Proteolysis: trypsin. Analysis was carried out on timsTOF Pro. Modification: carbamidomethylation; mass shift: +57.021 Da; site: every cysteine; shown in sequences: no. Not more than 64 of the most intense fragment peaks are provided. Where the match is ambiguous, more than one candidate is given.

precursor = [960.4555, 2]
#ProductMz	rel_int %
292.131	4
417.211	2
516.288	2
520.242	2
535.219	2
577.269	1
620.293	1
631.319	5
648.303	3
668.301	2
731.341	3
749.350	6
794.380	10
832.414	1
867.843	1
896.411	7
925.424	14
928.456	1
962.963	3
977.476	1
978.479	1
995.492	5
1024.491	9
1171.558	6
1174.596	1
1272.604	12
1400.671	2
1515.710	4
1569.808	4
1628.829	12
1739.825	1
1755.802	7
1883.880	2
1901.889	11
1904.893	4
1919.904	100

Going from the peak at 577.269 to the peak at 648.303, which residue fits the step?
Peak-to-peak difference 71.034; matches alanine (A), residue mass 71.037.

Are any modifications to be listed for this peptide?
No reportable modification.

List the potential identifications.
#1 YQIDGATFVMYDVGGQR (99%)

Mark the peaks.
- 292.131: b2
- 516.288: y5
- 520.242: b4
- 577.269: b5
- 631.319: y6
- 648.303: b6
- 731.341: b7-H2O
- 749.350: b7
- 794.380: y7
- 896.411: b8
- 925.424: y8
- 977.476: b9-H2O
- 978.479: b9-H2O iso1
- 995.492: b9
- 1024.491: y9
- 1171.558: y10
- 1272.604: y11
- 1400.671: y13
- 1515.710: y14
- 1739.825: y16-NH3
- 1919.904: parent